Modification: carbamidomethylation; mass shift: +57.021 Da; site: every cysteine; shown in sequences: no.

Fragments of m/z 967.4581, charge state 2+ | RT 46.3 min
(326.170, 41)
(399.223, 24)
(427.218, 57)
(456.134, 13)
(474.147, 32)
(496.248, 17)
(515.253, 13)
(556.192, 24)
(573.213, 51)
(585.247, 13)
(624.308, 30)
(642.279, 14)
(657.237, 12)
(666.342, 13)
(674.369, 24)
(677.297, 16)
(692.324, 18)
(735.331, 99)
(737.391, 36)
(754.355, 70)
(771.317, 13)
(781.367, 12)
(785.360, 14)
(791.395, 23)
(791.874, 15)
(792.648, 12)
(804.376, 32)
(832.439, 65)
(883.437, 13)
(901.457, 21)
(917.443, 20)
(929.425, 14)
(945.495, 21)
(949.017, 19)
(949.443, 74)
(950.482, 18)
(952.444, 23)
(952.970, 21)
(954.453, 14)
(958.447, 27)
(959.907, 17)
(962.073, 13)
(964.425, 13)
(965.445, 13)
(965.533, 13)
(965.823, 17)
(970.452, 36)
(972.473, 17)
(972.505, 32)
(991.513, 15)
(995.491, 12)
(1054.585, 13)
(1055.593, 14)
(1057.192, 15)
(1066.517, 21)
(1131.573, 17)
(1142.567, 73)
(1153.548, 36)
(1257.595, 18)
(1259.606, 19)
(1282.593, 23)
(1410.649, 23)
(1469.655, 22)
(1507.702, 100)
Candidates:
#1 (+26.02)-VAETPQESAEEIQSYAR	90%
PTMs: an acetaldehyde adduct on the N-terminus | Theoretical neutral mass: 1932.9065 Da | Precursor error: -2.5 ppm | Matched intensity: 31% | Backbone bonds with an ion: 10 of 16 | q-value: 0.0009 | Observed mass: 1932.902 Da
Labelled peaks: {"y13": 1507.702, "y13++": 754.355, "b4": 427.218, "b3": 326.170, "y6": 737.391, "y10": 1153.548, "y5": 624.308, "precursor-H2O++": 958.447, "a4": 399.223, "y12": 1410.649, "y11": 1282.593, "y9": 1066.517, "y4": 496.248, "b7": 781.367, "y8": 995.491}

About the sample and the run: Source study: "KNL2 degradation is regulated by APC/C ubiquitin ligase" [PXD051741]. Origin (species): Arabidopsis thaliana. Experimental condition: extract: IgG bead affinity purification, in-gel tryptic digest. The protease used was trypsin. The peptides were measured on maXis.